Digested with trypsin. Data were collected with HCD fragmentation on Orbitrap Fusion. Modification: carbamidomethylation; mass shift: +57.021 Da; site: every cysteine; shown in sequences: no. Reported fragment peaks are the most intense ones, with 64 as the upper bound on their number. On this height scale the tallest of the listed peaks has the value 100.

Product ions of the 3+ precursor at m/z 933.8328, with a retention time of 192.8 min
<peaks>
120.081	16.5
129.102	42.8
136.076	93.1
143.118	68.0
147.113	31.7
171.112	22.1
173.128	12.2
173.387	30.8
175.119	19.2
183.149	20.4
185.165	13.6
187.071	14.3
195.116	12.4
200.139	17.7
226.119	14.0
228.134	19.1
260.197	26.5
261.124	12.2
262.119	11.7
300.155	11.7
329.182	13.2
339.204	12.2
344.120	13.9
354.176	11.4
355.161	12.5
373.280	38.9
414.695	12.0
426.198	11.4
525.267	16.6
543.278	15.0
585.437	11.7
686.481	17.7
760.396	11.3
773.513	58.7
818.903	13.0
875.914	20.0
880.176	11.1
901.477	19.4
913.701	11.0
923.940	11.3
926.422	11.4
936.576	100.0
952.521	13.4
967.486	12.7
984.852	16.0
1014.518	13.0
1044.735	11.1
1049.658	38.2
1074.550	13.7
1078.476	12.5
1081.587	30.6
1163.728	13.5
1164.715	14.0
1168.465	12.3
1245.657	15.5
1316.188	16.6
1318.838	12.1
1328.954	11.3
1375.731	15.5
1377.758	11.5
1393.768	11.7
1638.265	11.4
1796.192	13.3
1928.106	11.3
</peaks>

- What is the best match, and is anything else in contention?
  AVGESVAKPIEYYDNNLYSTLVLLK
Probability correct: 0.99

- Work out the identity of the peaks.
  129.102 → y1-H2O
136.076 → Imm-Y
143.118 → a2
147.113 → y1
171.112 → b2
187.071 → internal-GE
200.139 → a3
228.134 → b3
260.197 → y2
344.120 → internal-DNN
373.280 → y3
426.198 → b5-H2O
525.267 → b6-H2O
543.278 → b6
585.437 → y5
686.481 → y6
773.513 → y7
818.903 → b15²⁺
875.914 → b16²⁺
923.940 → b17-NH3²⁺
936.576 → y8
1049.658 → y9
1081.587 → b11

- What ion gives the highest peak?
  m/z 936.576 is y8: the last 8 residues (YSTLVLLK), charge 1+.

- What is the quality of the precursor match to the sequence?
  Compared with the calculated m/z (933.8320), the error amounts to +0.8 ppm.

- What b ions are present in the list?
  b2, b3, b6, b11, b15 and b16.

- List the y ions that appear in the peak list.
  y1, y2, y3, y5, y6, y7, y8 and y9.